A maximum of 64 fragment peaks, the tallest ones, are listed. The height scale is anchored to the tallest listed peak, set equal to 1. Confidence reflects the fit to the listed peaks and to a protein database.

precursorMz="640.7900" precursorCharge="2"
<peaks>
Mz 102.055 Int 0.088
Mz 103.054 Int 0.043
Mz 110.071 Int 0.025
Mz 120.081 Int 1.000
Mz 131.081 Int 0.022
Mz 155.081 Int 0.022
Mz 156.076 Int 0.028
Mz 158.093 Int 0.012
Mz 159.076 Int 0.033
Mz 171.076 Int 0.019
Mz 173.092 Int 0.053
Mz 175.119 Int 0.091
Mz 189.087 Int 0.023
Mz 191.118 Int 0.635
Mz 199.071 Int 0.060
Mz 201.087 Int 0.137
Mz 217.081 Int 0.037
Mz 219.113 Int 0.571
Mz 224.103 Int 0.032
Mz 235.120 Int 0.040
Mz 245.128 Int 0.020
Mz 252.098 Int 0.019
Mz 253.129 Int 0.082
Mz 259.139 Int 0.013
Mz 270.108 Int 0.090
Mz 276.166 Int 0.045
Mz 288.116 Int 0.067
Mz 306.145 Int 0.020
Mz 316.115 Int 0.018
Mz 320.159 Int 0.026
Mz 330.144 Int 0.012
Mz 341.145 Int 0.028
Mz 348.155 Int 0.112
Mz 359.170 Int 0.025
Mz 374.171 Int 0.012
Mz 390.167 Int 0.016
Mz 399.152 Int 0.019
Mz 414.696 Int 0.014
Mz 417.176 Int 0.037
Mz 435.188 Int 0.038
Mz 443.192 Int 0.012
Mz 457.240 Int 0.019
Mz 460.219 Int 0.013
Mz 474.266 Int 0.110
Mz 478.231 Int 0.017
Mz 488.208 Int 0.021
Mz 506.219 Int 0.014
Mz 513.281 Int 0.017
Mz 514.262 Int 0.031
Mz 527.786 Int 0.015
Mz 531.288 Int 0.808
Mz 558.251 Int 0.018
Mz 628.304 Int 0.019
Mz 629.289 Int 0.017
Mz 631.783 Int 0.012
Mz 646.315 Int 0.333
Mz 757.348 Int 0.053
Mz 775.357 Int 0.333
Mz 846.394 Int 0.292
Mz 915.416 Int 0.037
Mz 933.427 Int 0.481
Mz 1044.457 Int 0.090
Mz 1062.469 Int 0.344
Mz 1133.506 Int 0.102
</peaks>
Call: FAESAEDGPTTR
Certainty: 99%
Close rivals: none found
Modified residues: none
Chemical formula: C53H81N15O22
Organism: Homo sapiens
Peak labels: 102.06 Imm-E, 120.08 Imm-F, 131.08 int(SA-CO), 155.08 int(GP), 158.09 y1-NH3, 159.08 int(SA), 173.09 int(AE-CO), 175.12 y1, 189.09 int(ES-CO), 191.12 a2, 199.07 int(ES-H2O), 201.09 int(AE), 217.08 int(ES), 219.11 b2, 259.14 y2-NH3, 270.11 int(DGP), 276.17 y2, 316.12 int(AED), 320.16 a3, 330.14 b3-H2O, 348.16 b3, 399.15 int(EDGP), 414.70 y8-H2O++, 417.18 b4-H2O, 435.19 b4, 457.24 y4-NH3, 474.27 y4, 478.23 a5, 506.22 b5, 513.28 y5-H2O, 514.26 y5-NH3, 531.29 y5, 558.25 y11-H2O++, 628.30 y6-H2O, 629.29 y6-NH3, 631.78 p-H2O++, 646.32 y6, 757.35 y7-H2O, 775.36 y7, 846.39 y8, 915.42 y9-H2O, 933.43 y9, 1044.46 y10-H2O, 1062.47 y10, 1133.51 y11

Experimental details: Species sampled: Homo sapiens. Recorded for this sample: method: Q Exactive, LC-MS/MS. The technique used to fragment the peptides was HCD.